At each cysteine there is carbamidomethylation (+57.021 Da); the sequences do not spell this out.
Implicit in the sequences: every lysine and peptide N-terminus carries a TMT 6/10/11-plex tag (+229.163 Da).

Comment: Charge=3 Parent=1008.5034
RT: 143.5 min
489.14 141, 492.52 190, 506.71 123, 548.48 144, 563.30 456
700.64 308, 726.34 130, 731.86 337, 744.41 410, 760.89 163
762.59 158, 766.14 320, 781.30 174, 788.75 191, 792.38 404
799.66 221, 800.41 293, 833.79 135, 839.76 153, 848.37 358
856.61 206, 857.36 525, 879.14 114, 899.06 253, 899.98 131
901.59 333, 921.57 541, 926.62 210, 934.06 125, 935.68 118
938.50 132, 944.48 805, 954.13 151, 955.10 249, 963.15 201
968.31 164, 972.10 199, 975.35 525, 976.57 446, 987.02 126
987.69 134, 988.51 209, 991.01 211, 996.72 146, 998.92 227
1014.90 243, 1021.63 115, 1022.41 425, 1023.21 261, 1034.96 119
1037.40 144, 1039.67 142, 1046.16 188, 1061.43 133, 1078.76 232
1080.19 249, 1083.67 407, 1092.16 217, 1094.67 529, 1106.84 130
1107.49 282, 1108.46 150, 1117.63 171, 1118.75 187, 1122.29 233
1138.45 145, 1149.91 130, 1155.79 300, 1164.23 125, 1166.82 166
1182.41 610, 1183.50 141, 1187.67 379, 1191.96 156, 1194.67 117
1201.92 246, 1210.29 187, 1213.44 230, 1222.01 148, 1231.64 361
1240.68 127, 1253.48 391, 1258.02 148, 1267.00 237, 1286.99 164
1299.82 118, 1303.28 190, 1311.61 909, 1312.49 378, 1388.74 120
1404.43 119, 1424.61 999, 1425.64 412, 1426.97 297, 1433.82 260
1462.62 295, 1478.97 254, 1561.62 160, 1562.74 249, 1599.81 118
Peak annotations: 563.30: y4, 726.34: b6-H2O, 731.86: b12²⁺, 744.41: b6, 781.30: y12²⁺, 792.38: y6, 800.41: b13²⁺, 857.36: b7 or b14²⁺, 921.57: b15²⁺ or y7, 926.62: b8-H2O, 944.48: b8, 1022.41: y8, 1182.41: y9, 1183.50: y9+i, 1267.00: b21²⁺, 1299.82: b11, 1311.61: y10, 1312.49: y10+i, 1424.61: y11, 1425.64: y11+i, 1561.62: y12, 1599.81: b13
Peptide: AALTSALSIQNYHLECTETQAWMR [99%]
Formula: C128[13C]4H208N35[15N]O41S2 | Mass error: +1.3 ppm | Share of listed intensity explained: 35% | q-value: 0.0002 | Protein match: Spectrin beta chain, non-erythrocytic 2 (SPTBN2, O15020) | Organism: Homo sapiens | Neutral mass: 3022.488 Da

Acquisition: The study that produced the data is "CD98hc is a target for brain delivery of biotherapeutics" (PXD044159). Source species: Homo sapiens. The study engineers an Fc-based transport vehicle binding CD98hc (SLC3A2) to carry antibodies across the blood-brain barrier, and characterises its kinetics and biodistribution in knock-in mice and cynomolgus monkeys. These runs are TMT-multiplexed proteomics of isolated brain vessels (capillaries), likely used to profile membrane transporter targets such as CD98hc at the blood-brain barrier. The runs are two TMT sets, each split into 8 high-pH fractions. Enzyme: trypsin. Peptides were fragmented with CID and the spectra were recorded on Orbitrap Fusion. Fragments were measured at unit resolution, so match them within 0.5 m/z.